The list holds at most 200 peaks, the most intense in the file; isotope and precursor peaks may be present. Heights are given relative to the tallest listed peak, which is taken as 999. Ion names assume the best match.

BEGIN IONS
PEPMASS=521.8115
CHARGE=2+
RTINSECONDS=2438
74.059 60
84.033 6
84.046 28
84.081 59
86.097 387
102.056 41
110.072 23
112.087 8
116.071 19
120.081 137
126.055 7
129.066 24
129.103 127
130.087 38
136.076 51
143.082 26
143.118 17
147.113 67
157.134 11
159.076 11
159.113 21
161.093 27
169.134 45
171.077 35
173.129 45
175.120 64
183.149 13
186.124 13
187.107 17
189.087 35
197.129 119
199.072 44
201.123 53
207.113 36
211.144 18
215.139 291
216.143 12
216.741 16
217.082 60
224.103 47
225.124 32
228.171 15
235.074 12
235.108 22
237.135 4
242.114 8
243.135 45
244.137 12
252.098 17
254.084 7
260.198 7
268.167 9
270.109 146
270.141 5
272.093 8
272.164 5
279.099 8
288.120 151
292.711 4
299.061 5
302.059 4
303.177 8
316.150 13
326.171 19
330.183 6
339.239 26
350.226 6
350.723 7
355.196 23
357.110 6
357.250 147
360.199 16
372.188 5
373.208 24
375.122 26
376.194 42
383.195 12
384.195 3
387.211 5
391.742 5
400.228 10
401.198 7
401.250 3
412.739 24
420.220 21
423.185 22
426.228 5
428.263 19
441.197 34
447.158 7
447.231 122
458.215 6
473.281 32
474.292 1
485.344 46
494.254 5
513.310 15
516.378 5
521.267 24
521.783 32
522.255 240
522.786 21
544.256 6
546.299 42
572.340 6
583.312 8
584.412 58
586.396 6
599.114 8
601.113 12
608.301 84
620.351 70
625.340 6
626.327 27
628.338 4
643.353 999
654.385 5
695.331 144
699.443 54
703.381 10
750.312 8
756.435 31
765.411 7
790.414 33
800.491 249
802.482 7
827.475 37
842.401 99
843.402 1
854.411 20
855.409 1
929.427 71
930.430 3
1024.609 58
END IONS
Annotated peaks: [(147.113, "y1 +K"), (260.198, "y2 +L"), (357.250, "y3 +P"), (485.344, "y4 +K"), (584.412, "y5 +V"), (292.711, "y5²⁺"), (699.443, "y6 +D"), (350.226, "y6²⁺"), (800.491, "y7 +T"), (243.135, "b2 +EI"), (129.103, "y1-H2O"), (130.087, "y1-NH3"), (339.239, "y3-H2O"), (391.742, "y7-H2O²⁺"), (225.124, "b2-H2O"), (326.171, "b3-H2O"), (441.197, "b4-H2O"), (765.411, "b7-H2O"), (102.056, "a1"), (215.139, "a2"), (316.150, "int TDV"), (74.059, "immonium T"), (84.046, "immonium E-H2O"), (84.081, "immonium K-NH3"), (86.097, "immonium L/I"), (216.143, "a2 iso1"), (244.137, "b2 iso1")]
First choice: EITDVKPLK
Certainty: 99%
Molecular formula: C47H83N11O15 | Theoretical neutral mass: 1041.6070 Da | Share of listed intensity explained: 31% | Cleavages seen: 7 of 8 | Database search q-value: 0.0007 | Precursor neutral mass: 1041.608 Da

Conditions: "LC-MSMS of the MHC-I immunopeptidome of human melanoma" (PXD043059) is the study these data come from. The biological material was derived from Homo sapiens. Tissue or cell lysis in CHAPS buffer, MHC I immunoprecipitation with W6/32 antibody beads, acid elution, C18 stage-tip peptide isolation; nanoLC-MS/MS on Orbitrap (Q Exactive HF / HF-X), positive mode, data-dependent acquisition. Conditions of this sample: extract: MHC class I immunoprecipitated peptides. No digest: the peptides were measured without adding a protease.